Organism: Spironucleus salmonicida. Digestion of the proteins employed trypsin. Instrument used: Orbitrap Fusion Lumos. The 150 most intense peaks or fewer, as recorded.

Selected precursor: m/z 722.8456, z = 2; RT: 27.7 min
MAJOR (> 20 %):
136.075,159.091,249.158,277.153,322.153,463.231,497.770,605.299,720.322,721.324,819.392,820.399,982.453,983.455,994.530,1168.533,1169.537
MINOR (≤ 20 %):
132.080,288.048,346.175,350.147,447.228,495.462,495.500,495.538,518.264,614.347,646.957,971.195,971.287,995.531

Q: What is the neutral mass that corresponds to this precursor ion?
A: Taking the proton mass 1.00728 off the m/z and then multiplying by 2 gives 1443.677 Da.

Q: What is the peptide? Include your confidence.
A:
1. YLWYVDSAGSQR, 0.99

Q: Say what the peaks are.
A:
ion	m/z
imm. Y	136.075
imm. W	159.091
a2	249.158
b2	277.153
WY-CO internal	322.153
WY internal	350.147
y4	447.228
b3	463.231
y5	518.264
y6	605.299
y7	720.322
y7 iso1	721.324
y8	819.392
y8 iso1	820.399
y9	982.453
y9 iso1	983.455
y10	1168.533
y10 iso1	1169.537

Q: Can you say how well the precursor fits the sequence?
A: From the calculated m/z, 722.8464, an error of -1.1 ppm follows.